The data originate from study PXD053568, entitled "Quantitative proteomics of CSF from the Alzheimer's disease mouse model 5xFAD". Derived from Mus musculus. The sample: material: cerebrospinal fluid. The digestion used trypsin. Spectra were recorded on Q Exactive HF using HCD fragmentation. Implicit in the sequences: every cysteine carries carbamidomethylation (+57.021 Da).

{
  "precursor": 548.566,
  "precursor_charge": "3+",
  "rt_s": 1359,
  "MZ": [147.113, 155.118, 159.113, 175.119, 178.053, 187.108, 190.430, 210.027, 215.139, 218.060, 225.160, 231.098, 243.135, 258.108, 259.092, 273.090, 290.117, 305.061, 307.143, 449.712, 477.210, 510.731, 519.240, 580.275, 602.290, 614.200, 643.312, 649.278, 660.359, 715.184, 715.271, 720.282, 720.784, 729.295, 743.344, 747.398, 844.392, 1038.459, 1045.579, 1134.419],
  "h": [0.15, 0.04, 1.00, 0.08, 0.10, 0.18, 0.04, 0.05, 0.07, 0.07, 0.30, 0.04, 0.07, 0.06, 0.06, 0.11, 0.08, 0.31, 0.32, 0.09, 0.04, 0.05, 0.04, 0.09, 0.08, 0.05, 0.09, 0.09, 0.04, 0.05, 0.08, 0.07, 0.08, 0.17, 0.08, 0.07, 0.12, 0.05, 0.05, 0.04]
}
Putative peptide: SVCGSDGHTYSSVCK
Probability: 0.99
Other candidates: none
Mods: only the fixed ones
Molecular formula: C65H102N20O26S2
Protein match: Testican-2 (Spock2, Q9ER58)
Protein positions: 146-160
Observed mass: 1642.676 Da
Peptide ends: one end was not made by the enzyme
Order taken from the database: S1-V2, G4-D6, G7-H8, S11-V13
Peaks accounted for: 147.113 [y1]; 159.113 [a2]; 187.108 [b2]; 218.060 [int. CG]; 290.117 [y2-NH3]; 307.143 [y2]; 510.731 [y9-H2O++]; 580.275 [y5]; 649.278 [y12++]; 720.282 [y13-H2O++]; 720.784 [y13-NH3++]; 729.295 [y13++]; 743.344 [y6]; 844.392 [y7]; 1038.459 [y9]